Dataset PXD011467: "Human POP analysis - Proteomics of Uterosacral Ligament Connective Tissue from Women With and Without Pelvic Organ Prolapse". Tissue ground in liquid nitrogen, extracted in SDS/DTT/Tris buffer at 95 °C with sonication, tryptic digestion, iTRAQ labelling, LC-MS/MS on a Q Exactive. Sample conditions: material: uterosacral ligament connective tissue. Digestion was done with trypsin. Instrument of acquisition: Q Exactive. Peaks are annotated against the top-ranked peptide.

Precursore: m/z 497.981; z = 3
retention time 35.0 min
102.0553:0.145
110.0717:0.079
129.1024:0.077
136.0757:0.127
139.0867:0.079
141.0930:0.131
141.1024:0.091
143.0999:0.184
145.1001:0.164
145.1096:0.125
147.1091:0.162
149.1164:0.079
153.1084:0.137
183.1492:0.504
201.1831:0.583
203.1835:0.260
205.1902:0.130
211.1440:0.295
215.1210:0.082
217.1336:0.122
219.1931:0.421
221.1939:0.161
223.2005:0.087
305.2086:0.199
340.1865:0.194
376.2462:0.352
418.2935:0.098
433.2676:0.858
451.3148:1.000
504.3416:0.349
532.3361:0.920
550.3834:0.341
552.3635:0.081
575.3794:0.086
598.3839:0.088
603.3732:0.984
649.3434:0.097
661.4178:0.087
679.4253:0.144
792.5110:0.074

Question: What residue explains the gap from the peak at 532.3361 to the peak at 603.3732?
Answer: Difference 71.0371, in line with alanine (A) (residue mass 71.0371).

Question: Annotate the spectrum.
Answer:
451.31	y1+
550.38	y2+
679.43	y3+
792.51	y4+
376.25	b1+
433.27	b2+
532.34	b3+
603.37	b4+
661.42	y3-H2O+
504.34	a3+
575.38	a4+
183.15	int PL-CO
211.14	int PL
340.19	int PLQ(+0.98)
305.21	tag ion

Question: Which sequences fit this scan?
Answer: (+304.21)-AGVAPLQ(+0.98)VK(+304.21) - 99%

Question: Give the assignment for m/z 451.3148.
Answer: m/z 451.3148 is identified as y1+, representing the last residue (K), charge 1+.